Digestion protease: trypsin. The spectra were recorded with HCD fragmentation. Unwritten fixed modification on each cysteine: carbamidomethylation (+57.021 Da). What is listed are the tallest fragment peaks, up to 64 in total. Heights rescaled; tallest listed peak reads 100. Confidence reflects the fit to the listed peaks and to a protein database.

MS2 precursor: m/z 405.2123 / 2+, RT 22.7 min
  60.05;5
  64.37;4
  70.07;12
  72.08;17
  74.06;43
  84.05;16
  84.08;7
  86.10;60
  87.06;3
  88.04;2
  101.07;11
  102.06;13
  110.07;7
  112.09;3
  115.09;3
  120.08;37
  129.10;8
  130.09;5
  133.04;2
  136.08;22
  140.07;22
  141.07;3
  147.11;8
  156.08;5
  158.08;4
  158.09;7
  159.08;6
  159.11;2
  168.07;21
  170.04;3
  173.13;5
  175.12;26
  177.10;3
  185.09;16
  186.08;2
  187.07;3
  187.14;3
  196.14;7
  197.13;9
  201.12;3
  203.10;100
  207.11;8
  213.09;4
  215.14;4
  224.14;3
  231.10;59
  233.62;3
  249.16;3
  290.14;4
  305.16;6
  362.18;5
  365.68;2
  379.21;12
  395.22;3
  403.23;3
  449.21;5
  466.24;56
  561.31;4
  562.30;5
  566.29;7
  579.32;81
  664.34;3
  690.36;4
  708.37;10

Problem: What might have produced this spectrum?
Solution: TELSGFR
Reliability: 0.99

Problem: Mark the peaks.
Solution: immonium S (60.05), a1+ (74.06), immonium E-H2O (84.05), immonium L/I (86.10), immonium E (102.06), immonium R-NH3 (112.09), immonium F (120.08), y1-NH3+ (158.09), int. LS-CO (173.13), y1+ (175.12), int. LS (201.12), a2+ (203.10), b2-H2O+ (213.09), b2+ (231.10), y4++ (233.62), y2-NH3+ (305.16), y3-NH3+ (362.18), y3+ (379.21), y4-NH3+ (449.21), y4+ (466.24), y5-H2O+ (561.31), y5-NH3+ (562.30), y5+ (579.32), y6-H2O+ (690.36), y6+ (708.37)

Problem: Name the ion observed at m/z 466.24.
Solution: The peak at m/z 466.24 is y4+: the last 4 residues (SGFR), charge 1+.

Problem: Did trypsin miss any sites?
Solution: No site was missed.

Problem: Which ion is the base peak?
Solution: m/z 203.10 is a2+: the first 2 residues (TE), charge 1+, minus CO.

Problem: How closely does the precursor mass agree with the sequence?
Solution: Theoretical m/z 405.2112; mass error +2.6 ppm.